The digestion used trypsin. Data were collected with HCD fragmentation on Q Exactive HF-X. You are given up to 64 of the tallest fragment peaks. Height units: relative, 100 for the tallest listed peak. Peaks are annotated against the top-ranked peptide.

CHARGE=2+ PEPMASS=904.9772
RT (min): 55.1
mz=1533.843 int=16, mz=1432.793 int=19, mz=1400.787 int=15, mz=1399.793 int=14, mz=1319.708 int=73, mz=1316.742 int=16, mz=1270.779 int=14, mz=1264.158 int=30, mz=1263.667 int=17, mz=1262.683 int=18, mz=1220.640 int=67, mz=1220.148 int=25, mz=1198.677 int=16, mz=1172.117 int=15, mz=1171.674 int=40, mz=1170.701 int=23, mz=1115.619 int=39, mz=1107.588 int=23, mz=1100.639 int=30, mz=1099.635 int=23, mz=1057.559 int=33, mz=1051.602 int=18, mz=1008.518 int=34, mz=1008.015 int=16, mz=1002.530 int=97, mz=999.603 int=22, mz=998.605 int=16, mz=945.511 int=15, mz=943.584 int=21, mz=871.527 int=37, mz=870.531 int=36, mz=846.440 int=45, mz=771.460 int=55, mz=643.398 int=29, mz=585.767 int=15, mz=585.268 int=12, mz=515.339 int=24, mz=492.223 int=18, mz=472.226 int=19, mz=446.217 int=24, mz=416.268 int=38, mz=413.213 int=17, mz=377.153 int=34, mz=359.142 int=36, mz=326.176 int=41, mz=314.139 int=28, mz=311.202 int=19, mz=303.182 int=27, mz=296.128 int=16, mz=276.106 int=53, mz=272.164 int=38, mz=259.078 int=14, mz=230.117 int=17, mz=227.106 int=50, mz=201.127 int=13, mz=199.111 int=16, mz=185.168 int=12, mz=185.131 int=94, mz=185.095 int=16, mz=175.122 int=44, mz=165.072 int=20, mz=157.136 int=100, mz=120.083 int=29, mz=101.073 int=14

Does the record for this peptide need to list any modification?
Yes, oxidation on M1.

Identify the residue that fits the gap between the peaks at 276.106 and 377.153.
The distance between the peaks is 101.047, which fits the residue mass of threonine (T), 101.048.

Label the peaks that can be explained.
175.122 [y1]; 846.440 [y9]; 945.511 [y10]; 1002.530 [y11]; 1115.619 [y12]; 1262.683 [y13]; 1319.708 [y14]; 1432.793 [y15]; 1533.843 [y16]; 276.106 [b2]; 377.153 [b3]; 259.078 [b2-NH3]; 359.142 [b3-H2O]; 472.226 [b4-H2O]; 101.073 [Q immonium]; 120.083 [F immonium]

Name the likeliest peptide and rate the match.
- M(ox)QTIGFIGVGNMGGAIAR	98%
Another precursor seems to contribute: ALSPEVVGEEHYEVATQVQQVLQR (3+, m/z 903.81): 185.131 [b2]; 272.164 [b3]; 303.182 [y2]; 416.268 [y3]; 515.339 [y4]; 643.398 [y5]; 771.460 [y6]; 870.531 [y7]; 1099.635 [y9]